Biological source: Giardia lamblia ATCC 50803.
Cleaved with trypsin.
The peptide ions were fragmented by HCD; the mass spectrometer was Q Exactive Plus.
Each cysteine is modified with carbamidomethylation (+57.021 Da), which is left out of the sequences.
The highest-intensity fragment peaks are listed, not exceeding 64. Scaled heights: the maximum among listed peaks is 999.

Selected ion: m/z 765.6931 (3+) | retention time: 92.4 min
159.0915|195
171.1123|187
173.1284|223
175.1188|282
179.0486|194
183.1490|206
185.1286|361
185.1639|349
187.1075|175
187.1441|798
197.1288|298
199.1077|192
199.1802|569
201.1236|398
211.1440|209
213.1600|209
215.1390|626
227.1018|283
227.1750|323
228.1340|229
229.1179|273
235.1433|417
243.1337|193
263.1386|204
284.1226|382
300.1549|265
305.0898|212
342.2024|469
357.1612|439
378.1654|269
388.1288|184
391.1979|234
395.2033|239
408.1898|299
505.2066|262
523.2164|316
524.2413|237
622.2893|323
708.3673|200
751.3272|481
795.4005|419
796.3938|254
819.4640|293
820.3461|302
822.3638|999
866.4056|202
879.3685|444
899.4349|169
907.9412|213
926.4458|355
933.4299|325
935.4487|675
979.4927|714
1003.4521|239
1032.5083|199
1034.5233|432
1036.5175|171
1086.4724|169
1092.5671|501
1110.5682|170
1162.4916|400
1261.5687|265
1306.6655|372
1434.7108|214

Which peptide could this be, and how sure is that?
YVDLSDDAPEGVVIAEVDCTK
Probability: 99%
Runners-up: -

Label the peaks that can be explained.
235.14 -> a2; 263.14 -> b2; 284.12 -> internal DAP; 300.15 -> internal AEV; 378.17 -> b3; 408.19 -> y3; 505.21 -> y4-H2O; 523.22 -> y4; 622.29 -> y5; 751.33 -> y6; 822.36 -> y7; 879.37 -> b8; 935.45 -> y8; 1034.52 -> y9; 1162.49 -> b11; 1261.57 -> b12

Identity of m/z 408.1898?
m/z 408.1898 corresponds to y3, i.e. the last 3 residues (CTK), charge 1+.

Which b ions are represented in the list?
b2, b3, b8, b11 and b12.

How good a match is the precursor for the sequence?
Since the calculated m/z is 765.6947, the error works out to -2.1 ppm.